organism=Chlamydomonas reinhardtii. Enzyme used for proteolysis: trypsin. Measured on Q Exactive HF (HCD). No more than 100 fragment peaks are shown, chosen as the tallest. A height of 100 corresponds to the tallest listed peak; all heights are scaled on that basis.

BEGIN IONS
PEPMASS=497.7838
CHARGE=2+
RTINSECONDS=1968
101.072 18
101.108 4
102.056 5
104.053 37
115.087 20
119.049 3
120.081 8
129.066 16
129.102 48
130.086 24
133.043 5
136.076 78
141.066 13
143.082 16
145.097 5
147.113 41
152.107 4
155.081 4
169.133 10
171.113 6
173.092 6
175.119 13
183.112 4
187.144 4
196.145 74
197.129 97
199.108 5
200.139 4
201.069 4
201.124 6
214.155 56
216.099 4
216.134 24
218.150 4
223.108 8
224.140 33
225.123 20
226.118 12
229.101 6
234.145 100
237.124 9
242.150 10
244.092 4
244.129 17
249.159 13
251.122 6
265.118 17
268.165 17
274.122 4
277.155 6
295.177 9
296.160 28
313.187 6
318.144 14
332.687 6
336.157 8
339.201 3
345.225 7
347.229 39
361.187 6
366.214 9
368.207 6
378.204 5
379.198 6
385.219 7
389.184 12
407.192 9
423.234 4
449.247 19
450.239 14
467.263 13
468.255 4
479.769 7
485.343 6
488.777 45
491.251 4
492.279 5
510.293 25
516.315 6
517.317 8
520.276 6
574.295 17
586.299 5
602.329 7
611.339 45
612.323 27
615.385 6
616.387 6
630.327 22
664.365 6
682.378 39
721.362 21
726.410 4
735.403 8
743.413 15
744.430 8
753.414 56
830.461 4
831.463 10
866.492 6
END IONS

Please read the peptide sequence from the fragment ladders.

Neutral precursor mass: 993.553 Da, from m/z 497.7838 at charge 2+.

Series: y; read from: C-terminus; start: water plus a proton (19.018):
y1 147.113: +128.095 = K
y2 234.145: +87.032 = S
y3 347.229: +113.084 = L/I
y4 510.293: +163.064 = Y
y5 611.339: +101.046 = T
y6 682.378: +71.039 = A
y7 753.414: +71.036 = A
y8 866.492: +113.078 = L/I
Delta (MH+ - last y): 128.07 = Q

b ions read from the N-terminal end; the starting point is a proton (1.007):
b2 242.150: +241.143 = tentatively L/I + Q, order unknown
b3 313.187: +71.037 = A

This spectrum was matched to QLAATYLSK, which has a computed mass of 993.549 Da. Caveat: nothing in these steps tells L from I.

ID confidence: 99%
Fragment annotation: 147.11 -> y1, 234.15 -> y2, 347.23 -> y3, 510.29 -> y4, 611.34 -> y5, 682.38 -> y6, 753.41 -> y7, 866.49 -> y8, 242.15 -> b2, 313.19 -> b3, 129.10 -> y1-18, 130.09 -> y1-17, 216.13 -> y2-18, 492.28 -> y4-18, 664.37 -> y6-18, 332.69 -> y6-18^2, 735.40 -> y7-18, 368.21 -> y7-18^2, 224.14 -> b2-18, 225.12 -> b2-17, 295.18 -> b3-18, 296.16 -> b3-17, 366.21 -> b4-18, 467.26 -> b5-18, 630.33 -> b6-18, 743.41 -> b7-18, 101.07 -> a1, 214.16 -> a2, 488.78 -> p-18^2, 115.09 -> int(AA-28), 143.08 -> int(AA), 145.10 -> int(AT-28), 155.08 -> int(AT-18), 173.09 -> int(AT), 183.11 -> int(LS-18), 201.12 -> int(LS), 226.12 -> int(AAT-18), 237.12 -> int(TY-28), 244.13 -> int(AAT), 249.16 -> int(YL-28), 265.12 -> int(TY), 277.16 -> int(YL), 318.14 -> int(ATY-18), 336.16 -> int(ATY), 378.20 -> int(TYL), 407.19 -> int(AATY), 101.11 -> immonium K, 136.08 -> immonium Y